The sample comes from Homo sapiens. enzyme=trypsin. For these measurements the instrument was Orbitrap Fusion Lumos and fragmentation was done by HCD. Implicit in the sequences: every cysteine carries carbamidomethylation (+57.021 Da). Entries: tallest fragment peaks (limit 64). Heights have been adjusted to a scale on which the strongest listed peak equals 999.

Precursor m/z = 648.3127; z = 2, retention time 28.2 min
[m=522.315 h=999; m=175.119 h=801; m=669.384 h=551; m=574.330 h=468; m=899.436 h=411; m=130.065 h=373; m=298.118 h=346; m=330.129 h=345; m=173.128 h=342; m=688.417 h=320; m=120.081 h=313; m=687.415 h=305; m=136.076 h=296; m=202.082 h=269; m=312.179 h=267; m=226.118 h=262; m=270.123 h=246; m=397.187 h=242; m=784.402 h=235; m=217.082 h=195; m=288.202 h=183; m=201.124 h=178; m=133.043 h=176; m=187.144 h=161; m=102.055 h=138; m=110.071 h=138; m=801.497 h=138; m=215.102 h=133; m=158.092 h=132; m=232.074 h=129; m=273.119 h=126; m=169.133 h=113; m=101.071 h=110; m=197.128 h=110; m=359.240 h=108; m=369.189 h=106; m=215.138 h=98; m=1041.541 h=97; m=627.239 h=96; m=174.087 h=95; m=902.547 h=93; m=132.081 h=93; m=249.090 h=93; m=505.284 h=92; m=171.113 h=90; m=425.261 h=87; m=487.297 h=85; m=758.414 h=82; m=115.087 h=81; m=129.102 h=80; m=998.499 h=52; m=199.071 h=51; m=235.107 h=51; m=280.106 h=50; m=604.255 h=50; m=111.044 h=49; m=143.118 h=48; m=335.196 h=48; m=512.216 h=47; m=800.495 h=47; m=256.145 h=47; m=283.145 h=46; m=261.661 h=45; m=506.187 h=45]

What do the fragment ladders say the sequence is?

The neutral mass of the precursor (m/z 648.3127, 2+) is 1294.611 Da.

y series read C-terminus first; origin at water plus a proton (19.018):
y1 175.119: +156.101 = R
y2 312.179: +137.060 = H
y3 425.261: +113.082 = L/I
y4 522.315: +97.054 = P
y5 669.384: +147.069 = F
y6 784.402: +115.018 = D
y7 899.436: +115.034 = D
y8 998.499: +99.063 = V
Spacing between the final y ion and MH+: 297.12 = a stretch that the mass alone does not identify

b ladder (N-terminus first), start = proton (1.007):
b ion 298.118: +297.111 = a stretch that the mass alone does not identify
b ion 397.187: +99.069 = V
b ion 512.216: +115.029 = D
b ion 627.239: +115.023 = D

The steps fix [gap 297.111]VDDFPLHR, where a mass stands for residues that they leave open. L = Leu or Ile.

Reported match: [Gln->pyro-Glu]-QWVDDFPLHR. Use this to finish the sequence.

- [Gln->pyro-Glu]-QW: calculated 297.111, observed 297.111
Peptide mass: 1294.609 Da (calculated).

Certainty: 99%
Labelled peaks: 175.12 = y1, 312.18 = y2, 425.26 = y3, 522.32 = y4, 669.38 = y5, 335.20 = y5 2+, 784.40 = y6, 899.44 = y7, 998.50 = y8, 298.12 = b2, 397.19 = b3, 512.22 = b4, 627.24 = b5, 158.09 = y1-NH3, 505.28 = y4-NH3, 280.11 = b2-H2O, 270.12 = a2, 369.19 = a3, 215.10 = int. VD, 330.13 = int. VDD, 101.07 = imm(Q), 110.07 = imm(H), 120.08 = imm(F)